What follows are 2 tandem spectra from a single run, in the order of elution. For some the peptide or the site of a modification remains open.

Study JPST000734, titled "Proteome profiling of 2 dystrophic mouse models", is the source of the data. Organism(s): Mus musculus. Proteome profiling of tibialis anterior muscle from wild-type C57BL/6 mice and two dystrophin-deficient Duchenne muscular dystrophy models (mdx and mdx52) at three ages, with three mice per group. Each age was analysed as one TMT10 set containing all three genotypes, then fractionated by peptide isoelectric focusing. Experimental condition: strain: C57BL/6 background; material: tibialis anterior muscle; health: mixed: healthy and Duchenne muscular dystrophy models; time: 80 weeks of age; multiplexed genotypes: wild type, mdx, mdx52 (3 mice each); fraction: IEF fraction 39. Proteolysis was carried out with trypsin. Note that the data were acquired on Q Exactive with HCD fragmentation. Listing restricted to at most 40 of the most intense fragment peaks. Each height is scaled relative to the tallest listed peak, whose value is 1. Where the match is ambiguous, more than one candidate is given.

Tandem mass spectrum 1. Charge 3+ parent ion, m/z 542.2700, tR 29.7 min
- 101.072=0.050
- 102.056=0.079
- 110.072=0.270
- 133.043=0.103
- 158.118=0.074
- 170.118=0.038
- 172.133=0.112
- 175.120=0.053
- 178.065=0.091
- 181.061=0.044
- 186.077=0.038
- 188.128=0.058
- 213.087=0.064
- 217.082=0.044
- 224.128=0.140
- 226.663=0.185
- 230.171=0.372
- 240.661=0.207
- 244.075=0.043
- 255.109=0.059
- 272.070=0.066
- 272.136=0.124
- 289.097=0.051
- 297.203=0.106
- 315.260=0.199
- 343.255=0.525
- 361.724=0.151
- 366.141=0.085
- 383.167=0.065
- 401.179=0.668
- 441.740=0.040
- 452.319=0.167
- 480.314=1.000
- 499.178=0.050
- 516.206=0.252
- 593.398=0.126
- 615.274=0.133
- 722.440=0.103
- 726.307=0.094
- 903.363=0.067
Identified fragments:
  175.12 y1+
  272.14 y2+
  401.18 y3+
  516.21 y4+
  615.27 y5+
  903.36 y7+
  343.26 b1+
  480.31 b2+
  240.66 b2++
  593.40 b3+
  297.20 b3++
  722.44 b4+
  361.72 b4++
  441.74 b5++
  255.11 y2-NH3+
  383.17 y3-H2O+
  499.18 y4-NH3+
  726.31 y6-NH3+
  315.26 a1+
  452.32 a2+
  289.10 internal C[Carbamidomethyl]Q
  101.07 immonium Q
  102.06 immonium E
  110.07 immonium H
  133.04 immonium C(cam)
  230.17 cleaved tag
Ranked matches:
1) [TMT6plex]-IHLEC[Carbamidomethyl]QVDED[Dehydrated]R	90%

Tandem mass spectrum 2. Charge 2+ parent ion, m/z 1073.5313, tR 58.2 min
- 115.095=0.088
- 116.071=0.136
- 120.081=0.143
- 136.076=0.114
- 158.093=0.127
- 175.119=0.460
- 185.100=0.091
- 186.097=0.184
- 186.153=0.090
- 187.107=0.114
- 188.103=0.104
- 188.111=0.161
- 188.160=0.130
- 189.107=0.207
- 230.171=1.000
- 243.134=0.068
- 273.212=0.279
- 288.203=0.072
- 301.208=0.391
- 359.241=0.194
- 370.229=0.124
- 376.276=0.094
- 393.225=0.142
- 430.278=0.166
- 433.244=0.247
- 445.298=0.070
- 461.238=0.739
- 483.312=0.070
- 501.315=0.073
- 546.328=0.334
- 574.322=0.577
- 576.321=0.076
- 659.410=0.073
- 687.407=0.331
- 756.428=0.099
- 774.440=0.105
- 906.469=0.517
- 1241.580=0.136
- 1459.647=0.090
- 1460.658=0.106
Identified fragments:
  175.12 y1+
  393.23 y3+
  906.47 y8+
  1241.58 y11+
  1459.65 y13+
  301.21 b1+
  461.24 b2+
  574.32 b3+
  687.41 b4+
  774.44 b5+
  158.09 y1-NH3+
  756.43 b5-H2O+
  273.21 a1+
  433.24 a2+
  546.33 a3+
  659.41 a4+
  120.08 immonium F
  136.08 immonium Y
  230.17 cleaved tag
  1460.66 y13+ M+1
Ranked matches:
1) [TMT6plex]-AC[Carbamidomethyl]LISMGYDLGE[Methyl]AEFAR	45%
2) [TMT6plex]-AC[Carbamidomethyl]LISMGYDLGEAE[Methyl]FAR	45%
3) something unlisted	10%
The peaks do not settle the modification site.